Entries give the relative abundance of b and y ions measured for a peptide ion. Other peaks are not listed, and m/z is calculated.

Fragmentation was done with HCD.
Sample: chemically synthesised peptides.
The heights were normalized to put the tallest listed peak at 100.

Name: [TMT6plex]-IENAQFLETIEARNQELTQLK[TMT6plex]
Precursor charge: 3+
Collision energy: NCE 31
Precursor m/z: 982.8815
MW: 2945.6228
343.254: 33 = b1
376.276: 100 = y1
472.297: 33 = b2
715.420: 100 = y10^2+
785.435: 33 = b5
887.007: 33 = y13^2+
929.997: 33 = b14^2+
932.504: 100 = b6
951.528: 67 = y14^2+
1058.547: 33 = b16^2+
1081.605: 33 = y16^2+
1238.174: 33 = y19^2+
1286.184: 33 = b20^2+
1302.695: 67 = y20^2+

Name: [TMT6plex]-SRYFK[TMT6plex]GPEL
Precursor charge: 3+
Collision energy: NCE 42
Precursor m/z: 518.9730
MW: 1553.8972
132.102: 42 = y1
237.155: 100 = b2^2+
261.145: 11 = y2
317.202: 28 = b1
318.687: 11 = b3^2+
358.197: 69 = y3
392.221: 14 = b4^2+
415.219: 28 = y4
460.276: 3 = y6^2+
473.303: 22 = b2
599.361: 8 = b6^2+
619.858: 58 = y8^2+
636.367: 19 = b3
712.409: 6 = b8^2+
772.477: 31 = y5
783.435: 67 = b4
919.545: 11 = y6
1082.608: 14 = y7

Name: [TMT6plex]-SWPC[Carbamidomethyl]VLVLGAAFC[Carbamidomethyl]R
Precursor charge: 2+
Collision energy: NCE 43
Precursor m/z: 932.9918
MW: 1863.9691
175.119: 31 = y1
317.202: 100 = b1
335.150: 7 = y2
503.282: 29 = b2
553.255: 6 = y4
681.314: 12 = y6
760.365: 15 = b4
794.398: 14 = y7
859.433: 22 = b5
893.466: 7 = y8
972.517: 13 = b6
1006.550: 13 = y9
1071.586: 5 = b7
1105.619: 7 = y10
1265.649: 5 = y11
1362.702: 18 = y12

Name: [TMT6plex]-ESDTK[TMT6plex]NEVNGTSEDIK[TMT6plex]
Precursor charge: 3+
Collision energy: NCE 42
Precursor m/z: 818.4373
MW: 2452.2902
359.213: 33 = b1
376.276: 78 = y1
446.245: 11 = b2
489.360: 100 = y2
510.292: 5 = b5^2+
561.272: 71 = b3
567.314: 23 = b6^2+
604.387: 19 = y3
631.835: 48 = b7^2+
662.319: 11 = b4
681.369: 11 = b8^2+
733.429: 7 = y4
738.391: 5 = b9^2+
766.901: 2 = b10^2+
817.425: 3 = b11^2+
820.461: 10 = y5
921.509: 5 = y6
978.531: 30 = y7
982.976: 3 = b14^2+
1019.577: 2 = b5
1092.573: 3 = y8
1133.620: 3 = b6
1262.663: 4 = b7

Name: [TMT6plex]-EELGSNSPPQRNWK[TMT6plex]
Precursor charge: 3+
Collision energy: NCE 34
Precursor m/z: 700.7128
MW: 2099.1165
359.213: 68 = b1
376.276: 61 = y1
416.753: 10 = y4^2+
480.782: 2 = y5^2+
488.255: 83 = b2
529.309: 7 = y6^2+
562.355: 34 = y2
577.835: 100 = y7^2+
601.339: 39 = b3
621.351: 24 = y8^2+
658.361: 34 = b4
676.398: 49 = y3
678.373: 20 = y9^2+
712.870: 22 = b11^2+
721.889: 22 = y10^2+
745.393: 32 = b5
750.399: 51 = y11^2+
769.892: 12 = b12^2+
806.941: 51 = y12^2+
859.436: 46 = b6
862.931: 15 = b13^2+
871.463: 39 = y13^2+
946.468: 59 = b7
1057.610: 5 = y6
1154.663: 10 = y7
1241.695: 2 = y8

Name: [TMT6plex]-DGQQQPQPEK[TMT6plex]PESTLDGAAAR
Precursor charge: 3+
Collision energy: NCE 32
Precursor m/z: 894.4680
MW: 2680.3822
175.119: 19 = y1
246.156: 3 = y2
317.193: 2 = y3
345.197: 21 = b1
388.230: 2 = y4
402.219: 5 = b2
445.252: 100 = y5
530.277: 20 = b3
544.273: 2 = y11^2+
560.279: 4 = y6
658.336: 30 = b4
673.363: 2 = y7
722.901: 31 = y12^2+
774.410: 4 = y8
786.394: 74 = b5
797.933: 67 = b10^2+
835.949: 67 = y14^2+
861.442: 14 = y9
883.447: 5 = b6
899.978: 2 = y15^2+
910.981: 12 = b12^2+
948.505: 56 = y16^2+
990.485: 3 = y10
1005.021: 6 = b14^2+
1011.506: 31 = b7
1061.563: 3 = b15^2+
1076.563: 4 = y18^2+
1087.538: 54 = y11
1119.076: 51 = b16^2+
1140.593: 2 = y19^2+
1147.587: 3 = b17^2+
1169.103: 16 = y20^2+
1183.105: 5 = b18^2+
1218.624: 7 = b19^2+
1237.601: 11 = b9
1254.143: 15 = b20^2+
1444.796: 4 = y12
1573.838: 2 = y13
1670.891: 10 = y14
1896.002: 2 = y16

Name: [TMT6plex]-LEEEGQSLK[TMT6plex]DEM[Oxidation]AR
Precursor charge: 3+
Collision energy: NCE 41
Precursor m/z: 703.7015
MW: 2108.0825
175.119: 100 = y1
246.156: 44 = y2
343.254: 65 = b1
393.191: 4 = y3
472.297: 74 = b2
522.234: 11 = y4
601.339: 78 = b3
637.261: 1 = y5
730.382: 58 = b4
736.922: 15 = b9^2+
787.404: 53 = b5
794.435: 81 = b10^2+
858.956: 21 = b11^2+
915.462: 33 = b6
932.474: 3 = b12^2+
1002.494: 24 = b7
1115.578: 11 = b8

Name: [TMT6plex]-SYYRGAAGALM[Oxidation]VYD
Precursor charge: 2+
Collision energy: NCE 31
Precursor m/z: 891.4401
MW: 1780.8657
297.108: 23 = y2
317.202: 4 = b1
563.796: 8 = b9^2+
620.338: 31 = b10^2+
693.856: 100 = b11^2+
743.390: 54 = b12^2+
824.921: 31 = b13^2+
1126.584: 4 = b9
1239.668: 8 = b10

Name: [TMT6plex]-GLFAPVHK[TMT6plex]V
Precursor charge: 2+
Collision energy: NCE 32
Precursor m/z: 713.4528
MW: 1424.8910
287.192: 16 = b1
400.276: 61 = b2
475.344: 51 = y2
547.344: 45 = b3
612.403: 40 = y3
618.381: 93 = b4
654.913: 100 = b8^2+
711.471: 7 = y4
715.434: 12 = b5
808.524: 98 = y5
814.502: 33 = b6
879.561: 30 = y6
951.561: 18 = b7
1026.630: 24 = y7

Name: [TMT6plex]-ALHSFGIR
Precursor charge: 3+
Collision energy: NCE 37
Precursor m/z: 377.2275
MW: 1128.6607
175.119: 31 = y1
276.179: 11 = b3^2+
288.203: 2 = y2
301.207: 100 = b1
319.695: 6 = b4^2+
345.224: 22 = y3
358.696: 2 = y6^2+
414.291: 89 = b2
421.740: 1 = b6^2+
492.293: 19 = y4
551.350: 4 = b3
579.325: 35 = y5
716.384: 1 = y6

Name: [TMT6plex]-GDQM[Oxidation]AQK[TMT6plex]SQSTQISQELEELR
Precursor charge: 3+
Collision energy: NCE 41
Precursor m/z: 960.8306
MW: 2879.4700
175.119: 70 = y1
287.192: 14 = b1
288.203: 81 = y2
402.219: 100 = b2
417.246: 28 = y3
530.277: 28 = b3
546.288: 8 = y4
617.337: 3 = b7^2+
659.372: 24 = y5
660.853: 1 = b8^2+
677.313: 3 = b4
724.882: 3 = b9^2+
748.350: 1 = b5
768.398: 1 = b10^2+
788.415: 7 = y6
818.922: 2 = b11^2+
876.408: 1 = b6
882.951: 4 = b12^2+
916.473: 7 = y7
939.493: 26 = b13^2+
1003.042: 2 = y15^2+
1003.505: 21 = y8
1102.590: 5 = y17^2+
1116.589: 10 = y9
1244.648: 5 = y10
1345.696: 4 = y11
1432.728: 4 = y12
1560.786: 1 = y13